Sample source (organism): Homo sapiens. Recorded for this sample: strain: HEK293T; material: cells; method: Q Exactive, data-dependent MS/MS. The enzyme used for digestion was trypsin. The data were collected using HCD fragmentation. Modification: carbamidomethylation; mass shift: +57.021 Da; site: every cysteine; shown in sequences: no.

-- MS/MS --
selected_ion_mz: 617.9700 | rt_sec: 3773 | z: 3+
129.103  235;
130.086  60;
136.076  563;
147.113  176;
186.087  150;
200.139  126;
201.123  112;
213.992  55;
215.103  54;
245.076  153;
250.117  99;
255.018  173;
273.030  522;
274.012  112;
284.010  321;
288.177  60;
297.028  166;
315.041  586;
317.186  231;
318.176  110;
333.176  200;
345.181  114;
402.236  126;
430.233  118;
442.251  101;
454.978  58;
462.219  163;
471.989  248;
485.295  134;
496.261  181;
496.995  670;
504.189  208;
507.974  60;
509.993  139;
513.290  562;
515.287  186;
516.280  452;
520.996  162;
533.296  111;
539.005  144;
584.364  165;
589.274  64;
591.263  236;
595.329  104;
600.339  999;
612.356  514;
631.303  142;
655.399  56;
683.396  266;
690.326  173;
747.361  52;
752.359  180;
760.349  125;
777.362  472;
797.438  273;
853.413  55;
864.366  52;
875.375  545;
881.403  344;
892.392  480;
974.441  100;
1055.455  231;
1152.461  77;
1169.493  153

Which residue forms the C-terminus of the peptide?
K (lysine).

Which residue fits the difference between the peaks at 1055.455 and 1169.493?
gap=114.038; residue=asparagine (N); residue mass=114.043

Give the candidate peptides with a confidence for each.
1) [+43.0058]-RGGKAVANYDSVEEGEK | 90%

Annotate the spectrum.
129.103 -> y1-H2O, 130.086 -> y1-NH3, 136.076 -> immonium Y, 147.113 -> y1, 186.087 -> int(AN), 200.139 -> int(KA), 333.176 -> y3, 442.251 -> b4, 462.219 -> y4, 485.295 -> a5, 496.261 -> b5-NH3, 513.290 -> b5, 584.364 -> a6, 591.263 -> y5, 595.329 -> b6-NH3, 612.356 -> b6, 655.399 -> a7, 683.396 -> b7, 690.326 -> y6, 777.362 -> y7, 797.438 -> b8, 892.392 -> y8, 1055.455 -> y9, 1152.461 -> y10-NH3, 1169.493 -> y10

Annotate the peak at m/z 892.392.
The ion y8 accounts for m/z 892.392: the last 8 residues (DSVEEGEK), charge 1+.

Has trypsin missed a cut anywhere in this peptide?
2, after R1 and K4.